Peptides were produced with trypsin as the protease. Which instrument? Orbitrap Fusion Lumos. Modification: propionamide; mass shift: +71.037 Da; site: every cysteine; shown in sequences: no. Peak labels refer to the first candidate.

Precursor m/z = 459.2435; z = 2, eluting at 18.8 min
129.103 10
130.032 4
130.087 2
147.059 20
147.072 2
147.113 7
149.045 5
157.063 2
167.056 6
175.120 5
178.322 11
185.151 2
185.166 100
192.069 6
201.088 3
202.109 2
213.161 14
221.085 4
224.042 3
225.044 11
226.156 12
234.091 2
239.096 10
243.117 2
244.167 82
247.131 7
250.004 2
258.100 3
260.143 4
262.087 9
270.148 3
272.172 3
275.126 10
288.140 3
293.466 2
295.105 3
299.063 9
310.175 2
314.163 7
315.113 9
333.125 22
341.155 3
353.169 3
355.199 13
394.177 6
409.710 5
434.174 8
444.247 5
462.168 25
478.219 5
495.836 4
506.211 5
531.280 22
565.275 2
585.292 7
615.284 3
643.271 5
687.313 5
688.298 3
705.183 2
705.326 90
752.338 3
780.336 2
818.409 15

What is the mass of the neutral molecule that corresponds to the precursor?
From (m/z − 1.00728) × 2 we get 916.472 Da.

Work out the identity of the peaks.
147.113 = y1+, 244.167 = y2+, 444.247 = y4+, 531.280 = y5+, 705.326 = y6+, 353.169 = y6++, 818.409 = y7+, 409.710 = y7++, 213.161 = b2+, 129.103 = y1-H2O+, 130.087 = y1-NH3+, 226.156 = y2-H2O+, 355.199 = y3-H2O+, 687.313 = y6-H2O+, 688.298 = y6-NH3+, 185.166 = a2+, 201.088 = int(AE), 234.091 = int(CS-CO), 260.143 = int(IC-CO), 262.087 = int(CS), 288.140 = int(IC), 315.113 = int(CSA-H2O), 333.125 = int(CSA), 462.168 = int(CSAE)

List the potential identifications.
VICSAEPK
Reliability: 99%